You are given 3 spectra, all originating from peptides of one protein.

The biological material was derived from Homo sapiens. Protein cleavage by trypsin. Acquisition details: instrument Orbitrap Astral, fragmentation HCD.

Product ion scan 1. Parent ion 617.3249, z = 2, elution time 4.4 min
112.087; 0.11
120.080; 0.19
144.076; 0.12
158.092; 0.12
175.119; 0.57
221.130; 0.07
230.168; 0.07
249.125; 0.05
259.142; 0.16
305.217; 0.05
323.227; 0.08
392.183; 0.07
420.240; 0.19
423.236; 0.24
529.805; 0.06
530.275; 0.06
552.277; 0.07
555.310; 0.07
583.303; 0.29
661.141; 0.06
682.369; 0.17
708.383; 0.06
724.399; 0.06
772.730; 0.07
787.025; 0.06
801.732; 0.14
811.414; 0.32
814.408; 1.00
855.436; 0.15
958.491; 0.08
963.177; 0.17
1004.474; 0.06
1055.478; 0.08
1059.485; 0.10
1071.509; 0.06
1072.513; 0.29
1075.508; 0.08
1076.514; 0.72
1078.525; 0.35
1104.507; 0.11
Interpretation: (tmtpro)-DYVEFTR (99%)
Fragment annotation:
112.087; 0.11 [immonium R-17]
120.080; 0.19 [immonium F]
144.076; 0.12 [n/a]
158.092; 0.12 [y1-17]
175.119; 0.57 [y1]
221.130; 0.07 [int(FT-28)]
230.168; 0.07 [n/a]
249.125; 0.05 [int(FT)]
259.142; 0.16 [y2-17]
305.217; 0.05 [n/a]
323.227; 0.08 [n/a]
392.183; 0.07 [int(YVE)]
420.240; 0.19 [b1]
423.236; 0.24 [y3]
529.805; 0.06 [n/a]
530.275; 0.06 [n/a]
552.277; 0.07 [y4]
555.310; 0.07 [a2]
583.303; 0.29 [b2]
661.141; 0.06 [n/a]
682.369; 0.17 [b3]
708.383; 0.06 [n/a]
724.399; 0.06 [n/a]
772.730; 0.07 [n/a]
787.025; 0.06 [n/a]
801.732; 0.14 [n/a]
811.414; 0.32 [b4]
814.408; 1.00 [y6]
855.436; 0.15 [n/a]
958.491; 0.08 [b5]
963.177; 0.17 [n/a]
1004.474; 0.06 [n/a]
1055.478; 0.08 [n/a]
1059.485; 0.10 [n/a]
1071.509; 0.06 [n/a]
1072.513; 0.29 [n/a]
1075.508; 0.08 [n/a]
1076.514; 0.72 [n/a]
1078.525; 0.35 [n/a]
1104.507; 0.11 [n/a]

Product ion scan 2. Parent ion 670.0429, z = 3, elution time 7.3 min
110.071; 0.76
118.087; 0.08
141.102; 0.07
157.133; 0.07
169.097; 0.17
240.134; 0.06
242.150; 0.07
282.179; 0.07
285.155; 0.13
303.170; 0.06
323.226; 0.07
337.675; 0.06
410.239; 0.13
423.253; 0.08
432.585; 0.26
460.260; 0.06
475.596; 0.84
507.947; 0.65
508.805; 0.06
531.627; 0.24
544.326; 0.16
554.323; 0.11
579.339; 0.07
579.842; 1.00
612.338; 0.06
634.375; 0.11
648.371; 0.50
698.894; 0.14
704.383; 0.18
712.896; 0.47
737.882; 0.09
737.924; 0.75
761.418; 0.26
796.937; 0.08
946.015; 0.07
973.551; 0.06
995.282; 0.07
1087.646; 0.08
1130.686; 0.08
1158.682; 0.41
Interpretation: (tmtpro)-RLEAELAAHEPAIQGV (99%)
Fragment annotation:
110.071; 0.76 [immonium H]
118.087; 0.08 [y1]
141.102; 0.07 [int(PA-28)]
157.133; 0.07 [n/a]
169.097; 0.17 [int(PA)]
240.134; 0.06 [n/a]
242.150; 0.07 [int(IQ)]
282.179; 0.07 [int(PAI)]
285.155; 0.13 [y3-18]
303.170; 0.06 [y3]
323.226; 0.07 [n/a]
337.675; 0.06 [n/a]
410.239; 0.13 [int(PAIQ)]
423.253; 0.08 [n/a]
432.585; 0.26 [n/a]
460.260; 0.06 [n/a]
475.596; 0.84 [n/a]
507.947; 0.65 [n/a]
508.805; 0.06 [b6^2]
531.627; 0.24 [n/a]
544.326; 0.16 [b7^2]
554.323; 0.11 [n/a]
579.339; 0.07 [n/a]
579.842; 1.00 [b8^2]
612.338; 0.06 [n/a]
634.375; 0.11 [n/a]
648.371; 0.50 [b9^2]
698.894; 0.14 [n/a]
704.383; 0.18 [b10-17^2]
712.896; 0.47 [b10^2]
737.882; 0.09 [n/a]
737.924; 0.75 [n/a]
761.418; 0.26 [b11^2]
796.937; 0.08 [b12^2]
946.015; 0.07 [b15^2]
973.551; 0.06 [n/a]
995.282; 0.07 [n/a]
1087.646; 0.08 [b7]
1130.686; 0.08 [a8]
1158.682; 0.41 [b8]

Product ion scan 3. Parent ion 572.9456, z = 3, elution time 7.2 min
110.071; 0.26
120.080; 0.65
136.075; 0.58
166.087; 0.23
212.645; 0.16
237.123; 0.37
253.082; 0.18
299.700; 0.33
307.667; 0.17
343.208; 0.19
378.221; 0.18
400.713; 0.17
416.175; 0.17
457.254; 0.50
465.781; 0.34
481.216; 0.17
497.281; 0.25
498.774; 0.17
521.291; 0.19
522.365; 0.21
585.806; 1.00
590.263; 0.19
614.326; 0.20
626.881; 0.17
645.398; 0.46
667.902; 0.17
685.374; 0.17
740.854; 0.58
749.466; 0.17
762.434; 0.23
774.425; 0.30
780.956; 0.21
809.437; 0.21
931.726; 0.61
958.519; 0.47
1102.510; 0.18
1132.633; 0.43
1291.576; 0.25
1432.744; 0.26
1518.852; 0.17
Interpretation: (tmtpro)-DGHVSLQEYM(ox)AF (99%)
Fragment annotation:
110.071; 0.26 [immonium H]
120.080; 0.65 [immonium F]
136.075; 0.58 [immonium Y]
166.087; 0.23 [y1]
212.645; 0.16 [n/a]
237.123; 0.37 [y2]
253.082; 0.18 [n/a]
299.700; 0.33 [n/a]
307.667; 0.17 [b3^2]
343.208; 0.19 [n/a]
378.221; 0.18 [n/a]
400.713; 0.17 [b5^2]
416.175; 0.17 [n/a]
457.254; 0.50 [b6^2]
465.781; 0.34 [n/a]
481.216; 0.17 [n/a]
497.281; 0.25 [n/a]
498.774; 0.17 [n/a]
521.291; 0.19 [b7^2]
522.365; 0.21 [n/a]
585.806; 1.00 [b8^2]
590.263; 0.19 [n/a]
614.326; 0.20 [b3]
626.881; 0.17 [n/a]
645.398; 0.46 [n/a]
667.902; 0.17 [n/a]
685.374; 0.17 [n/a]
740.854; 0.58 [b10^2]
749.466; 0.17 [n/a]
762.434; 0.23 [n/a]
774.425; 0.30 [n/a]
780.956; 0.21 [n/a]
809.437; 0.21 [n/a]
931.726; 0.61 [n/a]
958.519; 0.47 [n/a]
1102.510; 0.18 [n/a]
1132.633; 0.43 [n/a]
1291.576; 0.25 [n/a]
1432.744; 0.26 [n/a]
1518.852; 0.17 [n/a]

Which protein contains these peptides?
Spectrin alpha chain, non-erythrocytic 1 (SPTAN1, Q13813).